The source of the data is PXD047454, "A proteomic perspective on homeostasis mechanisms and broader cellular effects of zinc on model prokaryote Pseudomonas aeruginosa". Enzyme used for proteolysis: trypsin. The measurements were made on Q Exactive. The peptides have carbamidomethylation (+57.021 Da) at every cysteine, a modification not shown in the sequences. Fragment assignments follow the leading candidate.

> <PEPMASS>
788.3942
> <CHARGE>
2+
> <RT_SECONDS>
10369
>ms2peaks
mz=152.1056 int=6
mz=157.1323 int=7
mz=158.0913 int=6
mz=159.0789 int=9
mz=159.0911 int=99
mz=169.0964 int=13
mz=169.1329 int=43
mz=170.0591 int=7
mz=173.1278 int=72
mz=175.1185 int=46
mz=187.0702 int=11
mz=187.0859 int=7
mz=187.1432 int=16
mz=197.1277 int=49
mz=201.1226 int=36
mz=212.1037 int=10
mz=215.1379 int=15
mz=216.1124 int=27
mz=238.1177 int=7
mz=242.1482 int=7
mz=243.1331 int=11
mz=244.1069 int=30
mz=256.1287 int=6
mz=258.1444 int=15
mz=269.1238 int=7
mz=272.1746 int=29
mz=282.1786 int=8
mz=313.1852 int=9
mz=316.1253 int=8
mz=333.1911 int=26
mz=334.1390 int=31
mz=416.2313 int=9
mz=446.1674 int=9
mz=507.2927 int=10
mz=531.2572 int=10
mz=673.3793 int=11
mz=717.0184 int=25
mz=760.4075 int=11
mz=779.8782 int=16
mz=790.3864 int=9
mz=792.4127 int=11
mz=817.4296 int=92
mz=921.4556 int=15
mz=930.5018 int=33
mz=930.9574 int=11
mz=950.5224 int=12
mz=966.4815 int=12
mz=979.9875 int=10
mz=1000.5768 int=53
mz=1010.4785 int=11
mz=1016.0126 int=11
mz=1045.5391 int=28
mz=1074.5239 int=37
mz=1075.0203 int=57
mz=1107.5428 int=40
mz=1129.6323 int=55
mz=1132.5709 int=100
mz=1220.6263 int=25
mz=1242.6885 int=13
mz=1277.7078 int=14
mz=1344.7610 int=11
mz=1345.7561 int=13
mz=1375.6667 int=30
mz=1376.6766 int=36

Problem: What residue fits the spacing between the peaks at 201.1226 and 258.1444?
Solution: The spacing comes out at 57.0218. That corresponds to glycine (G), residue mass 57.0215.

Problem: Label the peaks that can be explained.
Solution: 175.12: y1 +R, 673.38: y5, 760.41: y6 +S, 817.43: y7 +G, 1045.54: y9 +DI, 1132.57: y10 +S, 1375.67: y12 +GW, 201.12: b2 +SI, 258.14: b3 +G, 531.26: b5 +WS, 158.09: y1-NH3, 173.13: a2, 779.88: parent-NH3^2, 313.19: int QAL, 446.17: int GWSD, 159.09: W immonium, 1376.68: y12 13C

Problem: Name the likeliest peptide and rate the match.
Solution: SIGWSDIGSWQALR (0.90)

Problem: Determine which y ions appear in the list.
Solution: y1, y5, y6, y7, y9, y10 and y12.

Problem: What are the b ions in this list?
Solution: b2, b3 and b5.

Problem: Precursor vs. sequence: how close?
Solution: We calculate m/z 788.3993, so the error is -6.5 ppm.